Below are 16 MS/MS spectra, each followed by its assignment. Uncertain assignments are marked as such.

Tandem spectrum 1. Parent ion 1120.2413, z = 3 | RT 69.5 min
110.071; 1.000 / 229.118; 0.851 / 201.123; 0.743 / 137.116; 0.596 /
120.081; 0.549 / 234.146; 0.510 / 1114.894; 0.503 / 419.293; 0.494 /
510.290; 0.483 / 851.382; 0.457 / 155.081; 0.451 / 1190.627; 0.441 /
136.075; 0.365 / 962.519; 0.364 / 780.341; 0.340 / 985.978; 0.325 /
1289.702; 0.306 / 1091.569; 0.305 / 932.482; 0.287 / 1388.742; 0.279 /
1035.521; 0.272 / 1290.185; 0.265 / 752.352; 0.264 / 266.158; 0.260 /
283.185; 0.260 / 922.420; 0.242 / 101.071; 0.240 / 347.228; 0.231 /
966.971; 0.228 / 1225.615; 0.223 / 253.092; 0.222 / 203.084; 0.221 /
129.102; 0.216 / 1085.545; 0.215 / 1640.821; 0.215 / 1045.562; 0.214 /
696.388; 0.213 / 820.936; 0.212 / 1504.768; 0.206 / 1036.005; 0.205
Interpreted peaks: 283.185 y2, 419.293 y3, 962.519 y8, 1091.569 y9, 1190.627 y10, 1289.702 y11, 820.936 y14++, 1290.185 y23++, 229.118 b2, 780.341 b7, 851.382 b8, 922.420 b9, 985.978 b18++, 1035.521 b19++, 137.116 y1-H2O, 266.158 y2-NH3, 932.482 y16-H2O++, 201.123 a2, 752.352 a7, 253.092 int. HD, 101.071 Imm-Q, 110.071 Imm-H
Assignment: DLIDEGHAATQLVNQLHDVVVENNLSDK[Label:13C(6)15N(2)]QK[Label:13C(6)15N(2)] - very likely, 90%
Theoretical neutral mass: 3357.7136 Da
Precursor mass error: -3.4 ppm
Matched intensity: 61%
Neutral mass: 3357.702 Da

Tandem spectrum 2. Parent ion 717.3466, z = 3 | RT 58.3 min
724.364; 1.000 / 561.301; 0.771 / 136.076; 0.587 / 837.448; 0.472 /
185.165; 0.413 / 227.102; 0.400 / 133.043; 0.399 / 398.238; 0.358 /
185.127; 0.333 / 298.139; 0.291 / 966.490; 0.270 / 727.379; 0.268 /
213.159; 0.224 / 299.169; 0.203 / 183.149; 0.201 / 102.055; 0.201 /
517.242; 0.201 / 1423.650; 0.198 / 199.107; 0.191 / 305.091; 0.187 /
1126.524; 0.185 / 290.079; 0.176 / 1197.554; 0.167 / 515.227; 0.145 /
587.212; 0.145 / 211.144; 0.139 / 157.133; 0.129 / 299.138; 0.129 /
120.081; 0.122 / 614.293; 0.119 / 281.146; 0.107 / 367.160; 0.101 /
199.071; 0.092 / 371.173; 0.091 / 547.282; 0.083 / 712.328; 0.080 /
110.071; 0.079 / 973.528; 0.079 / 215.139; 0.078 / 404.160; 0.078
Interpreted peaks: 185.127 y1, 299.169 y2, 398.238 y3, 561.301 y4, 724.364 y5, 837.448 y6, 966.490 y7, 1126.524 y8, 1197.554 y9, 1423.650 y11, 712.328 y11++, 213.159 b2, 517.242 b5, 614.293 b6, 727.379 b7, 185.165 a2, 183.149 int. PL-CO, 199.107 int. PE-CO, 211.144 int. PL, 227.102 int. PE, 290.079 int. C[Carbamidomethyl]E, 298.139 int. PEA, 305.091 int. SGC[Carbamidomethyl], 371.173 int. C[Carbamidomethyl]PL, 404.160 int. VSGC[Carbamidomethyl], 587.212 int. PEAC[Carbamidomethyl]E, 102.055 Imm-E, 133.043 Imm-C(cam), 136.076 Imm-Y
Assignment: IVSGC[Carbamidomethyl]PLPEAC[Carbamidomethyl]ELYYVNR[Label:13C(6)15N(4)] - near certain, 99%
Theoretical neutral mass: 2149.0212 Da
Precursor mass error: -1.5 ppm
Matched intensity: 88%
Neutral mass: 2149.018 Da

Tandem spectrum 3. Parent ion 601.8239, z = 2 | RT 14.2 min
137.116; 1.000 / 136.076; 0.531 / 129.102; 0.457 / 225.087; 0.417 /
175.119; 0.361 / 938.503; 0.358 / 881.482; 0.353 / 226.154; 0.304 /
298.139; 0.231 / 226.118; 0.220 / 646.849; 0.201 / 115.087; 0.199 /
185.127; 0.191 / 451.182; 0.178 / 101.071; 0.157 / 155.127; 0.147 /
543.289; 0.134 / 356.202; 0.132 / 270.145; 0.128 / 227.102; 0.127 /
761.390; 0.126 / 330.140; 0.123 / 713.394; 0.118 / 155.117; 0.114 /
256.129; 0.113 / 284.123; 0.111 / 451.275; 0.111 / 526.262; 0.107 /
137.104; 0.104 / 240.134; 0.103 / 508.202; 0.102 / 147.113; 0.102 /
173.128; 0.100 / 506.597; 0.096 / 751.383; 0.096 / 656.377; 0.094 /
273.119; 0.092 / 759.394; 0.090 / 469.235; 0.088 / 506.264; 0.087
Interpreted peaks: 155.127 y1, 356.202 y3, 761.390 y6, 137.116 y1-H2O, 451.275 y4-H2O, 115.087 a2, 136.076 Imm-Y
Assignment: AAYK[Label:13C(6)15N(2)]EYISNK[Label:13C(6)15N(2)] - toss-up, 40%; other - toss-up, 60%
Neutral mass: 1201.633 Da

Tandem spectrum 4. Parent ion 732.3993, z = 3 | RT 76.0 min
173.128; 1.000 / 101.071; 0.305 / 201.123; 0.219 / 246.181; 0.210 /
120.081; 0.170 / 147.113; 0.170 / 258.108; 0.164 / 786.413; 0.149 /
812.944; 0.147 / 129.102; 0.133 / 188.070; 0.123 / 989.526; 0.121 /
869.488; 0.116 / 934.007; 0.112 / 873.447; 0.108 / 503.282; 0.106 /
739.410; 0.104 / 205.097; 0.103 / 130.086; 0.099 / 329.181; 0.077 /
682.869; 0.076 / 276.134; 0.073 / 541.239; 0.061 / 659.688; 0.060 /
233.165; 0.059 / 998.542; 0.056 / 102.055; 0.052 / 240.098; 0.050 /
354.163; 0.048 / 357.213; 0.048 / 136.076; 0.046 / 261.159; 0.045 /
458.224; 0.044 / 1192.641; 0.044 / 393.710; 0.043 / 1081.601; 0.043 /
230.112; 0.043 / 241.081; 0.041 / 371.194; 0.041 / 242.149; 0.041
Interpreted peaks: 147.113 y1, 246.181 y2, 503.282 y5, 786.413 y7, 393.710 y7++, 873.447 y8, 682.869 y12++, 739.410 y13++, 812.944 y14++, 869.488 y15++, 934.007 y16++, 201.123 b2, 329.181 b3, 458.224 b4, 129.102 y1-H2O, 130.086 y1-NH3, 357.213 y3-H2O, 1081.601 y10-H2O, 989.526 y17-NH3++, 1192.641 b10-NH3, 173.128 a2, 230.112 int. QE-CO, 233.165 int. LF-CO, 240.098 int. QE-H2O, 242.149 int. LQ, 258.108 int. QE, 261.159 int. LF, 371.194 int. LQE, 541.239 int. PWGAE, 101.071 Imm-Q, 102.055 Imm-E, 120.081 Imm-F
Assignment: SLQELFLAH[Carbamidomethyl]ILSPWGAEVK - likely, 70%; other - long shot, 30%
Neutral mass: 2194.176 Da

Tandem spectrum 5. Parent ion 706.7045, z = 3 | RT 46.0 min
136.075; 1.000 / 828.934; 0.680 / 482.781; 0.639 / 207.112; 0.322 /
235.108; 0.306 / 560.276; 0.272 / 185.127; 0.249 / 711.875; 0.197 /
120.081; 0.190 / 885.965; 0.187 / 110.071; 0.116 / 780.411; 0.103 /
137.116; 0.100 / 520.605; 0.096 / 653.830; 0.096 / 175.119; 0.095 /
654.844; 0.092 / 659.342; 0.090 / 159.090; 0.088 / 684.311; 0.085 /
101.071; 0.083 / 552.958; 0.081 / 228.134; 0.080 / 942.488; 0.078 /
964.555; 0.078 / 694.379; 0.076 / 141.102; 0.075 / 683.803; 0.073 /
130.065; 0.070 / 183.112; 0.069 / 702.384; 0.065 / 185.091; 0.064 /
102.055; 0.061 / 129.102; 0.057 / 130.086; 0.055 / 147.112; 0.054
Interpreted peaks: 185.127 y1, 964.555 y7, 482.781 y7++, 711.875 y11++, 780.411 y12++, 828.934 y13++, 885.965 y14++, 942.488 y15++, 235.108 b2, 207.112 a2, 228.134 int. IN, 101.071 Imm-Q, 102.055 Imm-E, 110.071 Imm-H, 120.081 Imm-F, 136.075 Imm-Y
Assignment: YAINPHLTEDQR[Label:13C(6)15N(4)]FPQLR[Label:13C(6)15N(4)] - very likely, 90%
Theoretical neutral mass: 2117.0921 Da
Precursor mass error: -0.2 ppm
Matched intensity: 71%
Neutral mass: 2117.092 Da

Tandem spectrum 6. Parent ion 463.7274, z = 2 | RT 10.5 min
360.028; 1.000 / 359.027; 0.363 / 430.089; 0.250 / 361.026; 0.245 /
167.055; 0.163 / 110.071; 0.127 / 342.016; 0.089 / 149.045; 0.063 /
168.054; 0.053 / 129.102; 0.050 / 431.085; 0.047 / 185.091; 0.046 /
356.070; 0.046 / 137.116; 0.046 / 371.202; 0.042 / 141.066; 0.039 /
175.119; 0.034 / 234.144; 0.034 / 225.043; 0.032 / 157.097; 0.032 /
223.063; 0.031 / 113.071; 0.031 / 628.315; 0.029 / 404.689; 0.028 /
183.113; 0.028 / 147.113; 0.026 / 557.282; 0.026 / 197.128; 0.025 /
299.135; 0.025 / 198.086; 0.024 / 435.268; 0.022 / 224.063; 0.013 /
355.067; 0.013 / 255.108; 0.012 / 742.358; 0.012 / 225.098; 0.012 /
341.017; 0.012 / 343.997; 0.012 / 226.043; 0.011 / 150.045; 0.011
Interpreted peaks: 147.113 y1, 234.144 y2, 371.202 y3, 557.282 y4, 628.315 y5, 742.358 y6, 185.091 b2, 299.135 b3, 129.102 y1-H2O, 157.097 a2, 110.071 Imm-H
Assignment: [Delta:H(2)C(2)]-TGNAWHSK - long shot, 35%; other - likely, 65%
Neutral mass: 925.440 Da

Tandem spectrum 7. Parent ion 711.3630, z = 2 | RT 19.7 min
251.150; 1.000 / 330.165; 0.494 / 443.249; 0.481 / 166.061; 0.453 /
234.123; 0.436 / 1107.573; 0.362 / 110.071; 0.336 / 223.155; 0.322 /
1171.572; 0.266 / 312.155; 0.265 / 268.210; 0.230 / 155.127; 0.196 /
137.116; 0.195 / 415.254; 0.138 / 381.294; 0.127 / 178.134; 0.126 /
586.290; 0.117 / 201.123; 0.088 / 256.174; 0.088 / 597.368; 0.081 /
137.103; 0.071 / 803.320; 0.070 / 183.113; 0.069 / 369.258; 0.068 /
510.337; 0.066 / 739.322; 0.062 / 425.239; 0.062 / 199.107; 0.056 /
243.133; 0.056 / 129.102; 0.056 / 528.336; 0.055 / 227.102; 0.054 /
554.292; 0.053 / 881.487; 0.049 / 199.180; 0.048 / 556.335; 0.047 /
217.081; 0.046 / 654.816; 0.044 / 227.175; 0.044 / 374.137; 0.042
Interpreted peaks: 155.127 y1, 256.174 y2, 369.258 y3, 597.368 y5, 1171.572 y10, 586.290 y10++, 654.816 y11++, 251.150 b2, 137.116 y1-H2O, 1107.573 y10-CH4SO, 554.292 y10-CH4SO++, 223.155 a2, 312.155 int. DLT-H2O, 330.165 int. DLT, 374.137 int. PEM[Oxidation], 443.249 int. LDLT, 110.071 Imm-H
Assignment: LHPEM[Oxidation]SNLDLTK[Label:13C(6)15N(2)] - near certain, 98%
Theoretical neutral mass: 1420.7112 Da
Precursor mass error: +0.2 ppm
Matched intensity: 64%
Neutral mass: 1420.711 Da

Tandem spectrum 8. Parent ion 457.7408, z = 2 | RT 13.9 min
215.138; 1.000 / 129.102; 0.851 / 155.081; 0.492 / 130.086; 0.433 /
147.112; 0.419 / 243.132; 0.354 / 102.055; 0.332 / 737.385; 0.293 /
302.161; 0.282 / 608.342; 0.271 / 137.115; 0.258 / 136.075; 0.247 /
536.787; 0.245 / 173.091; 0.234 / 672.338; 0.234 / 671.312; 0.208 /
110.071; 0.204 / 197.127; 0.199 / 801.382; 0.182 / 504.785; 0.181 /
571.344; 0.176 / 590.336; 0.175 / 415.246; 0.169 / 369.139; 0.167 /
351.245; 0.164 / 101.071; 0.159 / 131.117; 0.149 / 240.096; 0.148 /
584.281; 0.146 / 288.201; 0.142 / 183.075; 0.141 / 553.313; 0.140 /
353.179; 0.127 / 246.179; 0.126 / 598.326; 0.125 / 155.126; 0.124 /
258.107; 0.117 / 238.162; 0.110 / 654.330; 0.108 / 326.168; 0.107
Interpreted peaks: 155.126 y1, 302.161 y2, 415.246 y3, 672.338 y5, 801.382 y6, 243.132 b2, 137.115 y1-H2O, 238.162 y2-CH4SO, 351.245 y3-CH4SO, 608.342 y5-CH4SO, 654.330 y5-H2O, 737.385 y6-CH4SO, 215.138 a2, 101.071 Imm-Q, 102.055 Imm-E
Assignment: LEEQLM[Oxidation]K[Label:13C(6)15N(2)] - near certain, 99%
Theoretical neutral mass: 913.4670 Da
Precursor mass error: +0.0 ppm
Matched intensity: 41%
Neutral mass: 913.467 Da

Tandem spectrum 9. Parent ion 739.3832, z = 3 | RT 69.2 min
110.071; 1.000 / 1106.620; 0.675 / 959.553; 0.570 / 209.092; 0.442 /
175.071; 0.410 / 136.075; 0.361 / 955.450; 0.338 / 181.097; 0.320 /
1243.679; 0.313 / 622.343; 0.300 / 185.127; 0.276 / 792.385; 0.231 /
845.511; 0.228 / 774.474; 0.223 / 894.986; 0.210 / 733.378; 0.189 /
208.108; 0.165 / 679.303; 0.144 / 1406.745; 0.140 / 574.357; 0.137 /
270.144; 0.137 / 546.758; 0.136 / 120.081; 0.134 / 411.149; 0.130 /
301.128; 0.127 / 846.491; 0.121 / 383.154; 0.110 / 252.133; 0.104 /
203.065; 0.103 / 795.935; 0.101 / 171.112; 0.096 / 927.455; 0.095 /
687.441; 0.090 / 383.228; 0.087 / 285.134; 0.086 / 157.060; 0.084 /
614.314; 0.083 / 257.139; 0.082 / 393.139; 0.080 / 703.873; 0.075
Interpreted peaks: 185.127 y1, 574.357 y4, 687.441 y5, 774.474 y6, 845.511 y7, 959.553 y8, 1106.620 y9, 1243.679 y10, 622.343 y10++, 1406.745 y11, 703.873 y11++, 795.935 y13++, 894.986 y15++, 208.108 b2-H2O, 209.092 b2-NH3, 411.149 b4-NH3, 679.303 b7-H2O, 792.385 b8-H2O, 955.450 b9-H2O, 546.758 b10-H2O++, 733.378 parent-H2O+++, 175.071 int. DS-CO, 203.065 int. DS, 252.133 int. PTA-H2O, 257.139 int. HF-CO, 270.144 int. PTA, 285.134 int. HF, 301.128 int. YH, 383.228 int. PTAL, 110.071 Imm-H, 120.081 Imm-F, 136.075 Imm-Y
Assignment: QPDSPTALYHFNASLYLLR[Label:13C(6)15N(4)] - near certain, 99%
Theoretical neutral mass: 2215.1301 Da
Precursor mass error: -1.1 ppm
Matched intensity: 89%
Neutral mass: 2215.128 Da

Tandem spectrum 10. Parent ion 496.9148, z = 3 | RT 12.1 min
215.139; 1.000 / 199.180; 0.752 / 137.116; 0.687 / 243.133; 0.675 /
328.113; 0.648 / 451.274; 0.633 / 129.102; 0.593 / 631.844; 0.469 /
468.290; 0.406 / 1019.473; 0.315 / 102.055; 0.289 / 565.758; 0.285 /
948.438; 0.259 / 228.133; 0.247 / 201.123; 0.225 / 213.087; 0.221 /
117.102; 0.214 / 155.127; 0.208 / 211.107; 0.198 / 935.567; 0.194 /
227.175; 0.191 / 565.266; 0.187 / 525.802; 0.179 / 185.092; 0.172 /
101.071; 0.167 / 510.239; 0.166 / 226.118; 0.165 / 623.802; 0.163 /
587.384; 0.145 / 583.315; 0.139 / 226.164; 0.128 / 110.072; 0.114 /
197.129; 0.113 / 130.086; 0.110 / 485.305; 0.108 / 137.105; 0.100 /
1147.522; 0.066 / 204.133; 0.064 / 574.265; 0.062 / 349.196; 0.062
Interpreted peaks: 948.438 y7, 1019.473 y8, 510.239 y8++, 1147.522 y9, 574.265 y9++, 623.802 y10++, 243.133 b2, 129.102 y1-H2O, 130.086 y1-NH3, 565.266 y9-H2O++, 565.758 y9-NH3++, 215.139 a2, 101.071 Imm-Q, 102.055 Imm-E
Assignment: LEVQATD[Carbamidomethyl]REENK - long shot, 15%; LEVQATDREE[Carbamidomethyl]NK - long shot, 10%; LEVQATDRE[Carbamidomethyl]ENK - long shot, 10%; other - likely, 65%
Neutral mass: 1487.723 Da

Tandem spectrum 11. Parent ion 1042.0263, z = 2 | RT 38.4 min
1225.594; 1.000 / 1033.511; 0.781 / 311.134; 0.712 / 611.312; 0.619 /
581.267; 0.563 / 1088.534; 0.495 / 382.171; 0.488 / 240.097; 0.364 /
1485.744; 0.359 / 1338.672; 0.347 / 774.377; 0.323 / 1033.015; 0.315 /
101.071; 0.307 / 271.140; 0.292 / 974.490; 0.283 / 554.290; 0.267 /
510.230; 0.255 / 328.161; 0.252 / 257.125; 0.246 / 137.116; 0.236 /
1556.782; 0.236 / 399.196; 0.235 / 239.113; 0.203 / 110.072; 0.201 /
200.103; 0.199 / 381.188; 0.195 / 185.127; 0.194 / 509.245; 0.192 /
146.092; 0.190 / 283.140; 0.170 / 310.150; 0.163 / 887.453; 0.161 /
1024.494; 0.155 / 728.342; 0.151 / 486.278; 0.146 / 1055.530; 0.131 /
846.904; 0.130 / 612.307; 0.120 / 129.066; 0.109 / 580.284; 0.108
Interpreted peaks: 185.127 y1, 554.290 y5, 611.312 y6, 774.377 y7, 887.453 y8, 974.490 y9, 1088.534 y10, 1225.594 y11, 1338.672 y12, 1485.744 y13, 1556.782 y14, 257.125 b2, 328.161 b3, 399.196 b4, 239.113 b2-H2O, 240.097 b2-NH3, 310.150 b3-H2O, 311.134 b3-NH3, 381.188 b4-H2O, 382.171 b4-NH3, 509.245 b5-H2O, 510.230 b5-NH3, 580.284 b6-H2O, 581.267 b6-NH3, 728.342 b7-NH3, 101.071 a1, 1033.015 parent-H2O++, 1033.511 parent-NH3++, 200.103 int. QA, 271.140 int. QAA, 110.072 Imm-H
Assignment: QQAAQAFIHNSLYGPGTNR[Label:13C(6)15N(4)] - very likely, 90%
Theoretical neutral mass: 2082.0271 Da
Precursor mass error: +5.3 ppm
Matched intensity: 88%
Neutral mass: 2082.038 Da

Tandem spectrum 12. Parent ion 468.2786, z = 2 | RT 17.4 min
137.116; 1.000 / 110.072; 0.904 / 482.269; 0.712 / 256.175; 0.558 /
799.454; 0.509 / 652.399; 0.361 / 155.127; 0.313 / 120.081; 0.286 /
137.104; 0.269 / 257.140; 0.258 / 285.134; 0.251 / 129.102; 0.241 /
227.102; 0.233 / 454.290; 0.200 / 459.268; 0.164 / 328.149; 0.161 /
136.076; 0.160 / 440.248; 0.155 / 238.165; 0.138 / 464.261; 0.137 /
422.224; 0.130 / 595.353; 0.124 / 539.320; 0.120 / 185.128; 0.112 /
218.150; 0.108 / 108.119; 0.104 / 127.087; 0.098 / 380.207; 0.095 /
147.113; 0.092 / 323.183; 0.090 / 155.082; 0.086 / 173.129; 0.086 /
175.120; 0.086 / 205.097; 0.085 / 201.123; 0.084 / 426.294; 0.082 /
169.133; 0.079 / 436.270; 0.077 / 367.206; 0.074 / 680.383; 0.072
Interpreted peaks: 155.127 y1, 256.175 y2, 482.269 y4, 595.353 y5, 454.290 b4, 680.383 b6, 137.116 y1-H2O, 238.165 y2-H2O, 367.206 y3-H2O, 464.261 y4-H2O, 426.294 a4, 328.149 int. PET, 120.081 Imm-F
Assignment: K[Label:13C(6)15N(2)]GFLPETK[Label:13C(6)15N(2)] - near certain, 99%
Theoretical neutral mass: 934.5459 Da
Precursor mass error: -3.4 ppm
Matched intensity: 43%
Neutral mass: 934.543 Da

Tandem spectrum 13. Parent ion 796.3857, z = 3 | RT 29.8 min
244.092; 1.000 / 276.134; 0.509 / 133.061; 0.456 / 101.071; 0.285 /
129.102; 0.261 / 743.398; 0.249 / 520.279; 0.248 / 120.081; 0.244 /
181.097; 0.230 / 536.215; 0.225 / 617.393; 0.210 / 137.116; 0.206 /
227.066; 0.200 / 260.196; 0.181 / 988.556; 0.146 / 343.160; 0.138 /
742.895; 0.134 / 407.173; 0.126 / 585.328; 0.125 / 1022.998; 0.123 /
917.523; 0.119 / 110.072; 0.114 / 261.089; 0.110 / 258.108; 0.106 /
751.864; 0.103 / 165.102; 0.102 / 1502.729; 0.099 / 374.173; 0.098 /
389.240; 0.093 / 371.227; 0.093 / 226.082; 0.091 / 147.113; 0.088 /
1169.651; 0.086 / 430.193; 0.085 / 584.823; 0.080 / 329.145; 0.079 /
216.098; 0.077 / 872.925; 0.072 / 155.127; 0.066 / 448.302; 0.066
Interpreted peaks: 155.127 y1, 617.393 y6, 1502.729 y13, 751.864 y13++, 872.925 y15++, 1022.998 y18++, 244.092 b2, 343.160 b3, 137.116 y1-H2O, 226.082 b2-H2O, 227.066 b2-NH3, 216.098 a2, 329.145 int. AQE, 430.193 int. TAQE, 101.071 Imm-Q, 110.072 Imm-H, 120.081 Imm-F
Assignment: DQVTAQEIFQDNHEDGPTAK[Label:13C(6)15N(2)]K[Label:13C(6)15N(2)] - very likely, 90%
Theoretical neutral mass: 2386.1372 Da
Precursor mass error: -0.8 ppm
Matched intensity: 45%
Neutral mass: 2386.135 Da

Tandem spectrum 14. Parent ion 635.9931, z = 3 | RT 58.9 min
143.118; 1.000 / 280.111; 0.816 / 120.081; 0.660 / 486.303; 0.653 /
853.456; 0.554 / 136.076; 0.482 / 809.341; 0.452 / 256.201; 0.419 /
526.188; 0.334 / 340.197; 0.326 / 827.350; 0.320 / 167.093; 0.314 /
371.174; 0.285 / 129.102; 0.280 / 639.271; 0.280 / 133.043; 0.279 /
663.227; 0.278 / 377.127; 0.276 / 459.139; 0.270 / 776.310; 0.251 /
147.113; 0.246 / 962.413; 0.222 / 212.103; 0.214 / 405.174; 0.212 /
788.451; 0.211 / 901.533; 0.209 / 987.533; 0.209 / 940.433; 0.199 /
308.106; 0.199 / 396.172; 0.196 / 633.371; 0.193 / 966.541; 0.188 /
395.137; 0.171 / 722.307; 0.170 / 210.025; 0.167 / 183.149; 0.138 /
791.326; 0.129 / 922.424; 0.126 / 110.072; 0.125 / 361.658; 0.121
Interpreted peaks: 147.113 y1, 486.303 y4, 633.371 y5, 853.456 y7, 966.541 y8, 526.188 b4, 639.271 b5, 827.350 b7, 940.433 b8, 129.102 y1-H2O, 722.307 b6-H2O, 361.658 b6-H2O++, 809.341 b7-H2O, 405.174 b7-H2O++, 922.424 b8-H2O, 167.093 a1, 212.103 int. PN, 340.197 int. PNK, 110.072 Imm-H, 120.081 Imm-F, 136.076 Imm-Y
Assignment: H[Carbamidomethyl]SDELTSLLGYFPNKK - long shot, 25%; HSD[Carbamidomethyl]ELTSLLGYFPNKK - long shot, 20%; HSDE[Carbamidomethyl]LTSLLGYFPNKK - long shot, 20%; [Carbamidomethyl]-HSDELTSLLGYFPNKK - long shot, 5%; other - long shot, 30%
Neutral mass: 1904.957 Da

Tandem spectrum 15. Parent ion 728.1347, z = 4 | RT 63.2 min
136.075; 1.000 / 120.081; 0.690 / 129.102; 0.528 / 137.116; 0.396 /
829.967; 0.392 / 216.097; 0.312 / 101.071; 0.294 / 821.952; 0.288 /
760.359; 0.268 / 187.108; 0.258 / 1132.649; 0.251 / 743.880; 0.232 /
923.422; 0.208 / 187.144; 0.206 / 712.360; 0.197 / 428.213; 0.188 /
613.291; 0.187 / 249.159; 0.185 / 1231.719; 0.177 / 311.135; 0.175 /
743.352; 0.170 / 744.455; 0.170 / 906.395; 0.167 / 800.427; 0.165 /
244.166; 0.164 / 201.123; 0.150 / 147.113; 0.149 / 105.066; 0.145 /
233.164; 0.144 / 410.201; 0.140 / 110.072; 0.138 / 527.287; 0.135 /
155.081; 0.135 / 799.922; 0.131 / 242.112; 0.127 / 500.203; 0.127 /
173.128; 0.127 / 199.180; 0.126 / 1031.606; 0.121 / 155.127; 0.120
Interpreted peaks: 155.127 y1, 744.455 y7, 1031.606 y10, 1132.649 y11, 1231.719 y12, 829.967 y17++, 500.203 b4, 613.291 b5, 760.359 b6, 923.422 b7, 137.116 y1-H2O, 187.144 y3-NH3++, 906.395 b7-NH3, 216.097 a2, 155.081 int. PG, 173.128 int. IS-CO, 187.108 int. SV, 201.123 int. IS, 242.112 int. PGS, 311.135 int. FY, 428.213 int. PGSSV, 101.071 Imm-Q, 120.081 Imm-F, 136.075 Imm-Y
Assignment: NEQQLFYISQPGSSVVTSLSPGEAVK[Label:13C(6)15N(2)]K[Label:13C(6)15N(2)] - very likely, 90%
Theoretical neutral mass: 2908.5153 Da
Precursor mass error: -1.9 ppm
Matched intensity: 67%
Neutral mass: 2908.510 Da

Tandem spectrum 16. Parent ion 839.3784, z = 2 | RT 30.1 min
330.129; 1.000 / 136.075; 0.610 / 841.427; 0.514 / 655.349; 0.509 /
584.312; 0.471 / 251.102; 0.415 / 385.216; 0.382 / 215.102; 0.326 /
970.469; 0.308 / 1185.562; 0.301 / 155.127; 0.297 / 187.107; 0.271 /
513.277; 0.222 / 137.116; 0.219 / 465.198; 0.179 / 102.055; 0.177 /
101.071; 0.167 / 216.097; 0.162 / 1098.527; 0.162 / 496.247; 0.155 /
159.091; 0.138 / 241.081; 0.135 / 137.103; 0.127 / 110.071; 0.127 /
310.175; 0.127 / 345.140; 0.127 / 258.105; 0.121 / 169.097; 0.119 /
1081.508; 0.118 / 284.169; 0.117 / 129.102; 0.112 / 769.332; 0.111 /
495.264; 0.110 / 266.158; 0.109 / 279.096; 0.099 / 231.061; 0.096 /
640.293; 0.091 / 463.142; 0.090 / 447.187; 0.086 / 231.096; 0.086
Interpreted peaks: 155.127 y1, 284.169 y2, 385.216 y3, 513.277 y4, 584.312 y5, 655.349 y6, 841.427 y7, 970.469 y8, 1098.527 y9, 1185.562 y10, 215.102 b2, 330.129 b3, 137.116 y1-H2O, 266.158 y2-H2O, 495.264 y4-H2O, 496.247 y4-NH3, 1081.508 y9-NH3, 187.107 a2, 216.097 int. SQ, 231.061 int. DD, 231.096 int. TE, 251.102 int. YS, 279.096 int. DY, 345.140 int. SQE, 101.071 Imm-Q, 102.055 Imm-E, 136.075 Imm-Y, 159.091 Imm-W
Assignment: VDDYSQEWAAQTEK[Label:13C(6)15N(2)] - near certain, 99%
Theoretical neutral mass: 1676.7409 Da
Precursor mass error: +0.8 ppm
Matched intensity: 84%
Neutral mass: 1676.742 Da

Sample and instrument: The sample derives from Homo sapiens. The study seeks nuclear proteins that bind specifically to nucleosomes carrying H2A lysine 119 monoubiquitination. Immobilised unmodified H2A or H2AK119ub1 mononucleosomes were incubated with SILAC light or heavy 293T nuclear extracts, and the pull-downs were combined and analysed in forward and label-swapped reverse experiments, each in duplicate. SILAC-labelled 293T nuclear extract; pull-down with biotinylated H2A or H2AK119ub1 mononucleosomes on streptavidin beads; light and heavy eluates combined, in-gel digested; nano-LC-MS/MS on Easy nLC 1000 with Q Exactive. Conditions of this sample: strain: HEK293T; material: nuclear extract pull-down; extract: mononucleosome pull-down, in-gel digest; bait: H2AK119ub1 mononucleosome and unmodified H2A mononucleosome mixed. Proteolytic enzyme: trypsin. The measurements used Q Exactive as the mass spectrometer and HCD for fragmentation.